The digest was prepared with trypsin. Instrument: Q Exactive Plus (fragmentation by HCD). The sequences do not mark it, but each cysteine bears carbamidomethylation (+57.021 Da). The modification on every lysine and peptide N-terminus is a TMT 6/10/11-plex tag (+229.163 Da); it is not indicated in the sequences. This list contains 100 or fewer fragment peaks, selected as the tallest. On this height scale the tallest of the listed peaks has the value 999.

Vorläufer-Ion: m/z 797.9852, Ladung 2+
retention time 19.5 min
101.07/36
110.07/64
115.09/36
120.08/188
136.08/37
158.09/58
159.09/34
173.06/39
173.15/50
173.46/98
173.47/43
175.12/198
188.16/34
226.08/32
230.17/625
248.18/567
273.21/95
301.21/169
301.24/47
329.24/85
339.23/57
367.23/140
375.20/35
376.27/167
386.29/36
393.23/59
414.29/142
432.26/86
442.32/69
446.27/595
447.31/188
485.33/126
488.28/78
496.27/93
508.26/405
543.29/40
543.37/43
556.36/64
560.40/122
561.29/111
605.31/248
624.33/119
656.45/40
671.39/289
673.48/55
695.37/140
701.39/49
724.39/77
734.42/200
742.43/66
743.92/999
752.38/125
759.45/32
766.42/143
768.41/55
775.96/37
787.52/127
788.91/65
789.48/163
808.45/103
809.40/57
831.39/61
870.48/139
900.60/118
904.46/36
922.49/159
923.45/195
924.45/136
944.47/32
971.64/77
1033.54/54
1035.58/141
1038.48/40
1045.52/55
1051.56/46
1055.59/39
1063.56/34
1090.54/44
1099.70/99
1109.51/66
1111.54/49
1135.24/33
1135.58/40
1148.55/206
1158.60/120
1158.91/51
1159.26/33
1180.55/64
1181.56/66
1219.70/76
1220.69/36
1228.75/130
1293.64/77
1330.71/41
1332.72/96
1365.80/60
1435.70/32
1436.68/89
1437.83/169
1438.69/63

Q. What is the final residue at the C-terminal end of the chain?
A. It is lysine (K).

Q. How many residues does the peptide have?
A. The peptide has 10 residues.

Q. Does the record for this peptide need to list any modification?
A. No.

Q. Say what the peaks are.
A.
* 376.27 = y1
* 447.31 = y2
* 560.40 = y3
* 673.48 = y4
* 787.52 = y5
* 900.60 = y6
* 971.64 = y7
* 1099.70 = y8
* 1228.75 = y9
* 367.23 = b1
* 496.27 = b2
* 624.33 = b3
* 695.37 = b4
* 808.45 = b5
* 922.49 = b6
* 1035.58 = b7
* 1219.70 = b9
* 543.37 = y3-NH3
* 656.45 = y4-NH3
* 339.23 = a1
* 789.48 = parent-NH3(2+)
* 101.07 = immonium Q
* 110.07 = immonium H
* 230.17 = intact tag

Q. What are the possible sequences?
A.
1. HEQALNILAK 0.99

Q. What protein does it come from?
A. Major facilitator superfamily (MFS) profile domain-containing protein (CTHT_0057310, G0SCI1, Chaetomium thermophilum), residues 229 to 238.